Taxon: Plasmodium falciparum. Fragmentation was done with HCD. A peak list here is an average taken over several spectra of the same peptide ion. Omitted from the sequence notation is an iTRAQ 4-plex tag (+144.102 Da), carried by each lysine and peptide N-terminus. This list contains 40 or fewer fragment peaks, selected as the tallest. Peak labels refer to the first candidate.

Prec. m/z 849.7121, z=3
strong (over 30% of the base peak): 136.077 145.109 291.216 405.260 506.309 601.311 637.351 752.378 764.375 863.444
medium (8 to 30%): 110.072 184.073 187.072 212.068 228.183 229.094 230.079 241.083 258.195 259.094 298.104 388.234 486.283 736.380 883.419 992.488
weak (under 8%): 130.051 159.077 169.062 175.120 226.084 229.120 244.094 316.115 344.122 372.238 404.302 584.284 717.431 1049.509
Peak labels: 136.077 [imm Y], 145.109 [whole tag], 159.077 [internal-EG-28], 169.062 [internal-EG-18], 187.072 [internal-EG], 226.084 [internal-EN-18], 229.094 [internal-NN], 229.120 [internal-VE], 230.079 [internal-ND], 241.083 [internal-EE-18], 244.094 [internal-EN], 258.195 [b1], 259.094 [internal-EE], 291.216 [y1], 298.104 [internal-EGE-18], 316.115 [internal-EGE], 344.122 [internal-NND], 372.238 [b2], 388.234 [y2-17], 405.260 [y2], 486.283 [b3], 506.309 [y3], 584.284 [b4-17], 601.311 [b4], 637.351 [y4], 736.380 [a5], 752.378 [y5], 764.375 [b5], 863.444 [b6], 883.419 [y6], 992.488 [b7], 1049.509 [b8]
Sequence: LNNDYVEGEEENNMDMTNK
Assignment confidence: near certain, 99%
Not ruled out: none
Elemental formula: C98[13C]6H163N27[15N]2O41S2
Monoisotopic mass: 2546.1145 Da
Order not fixed by the main ion series: E9-N13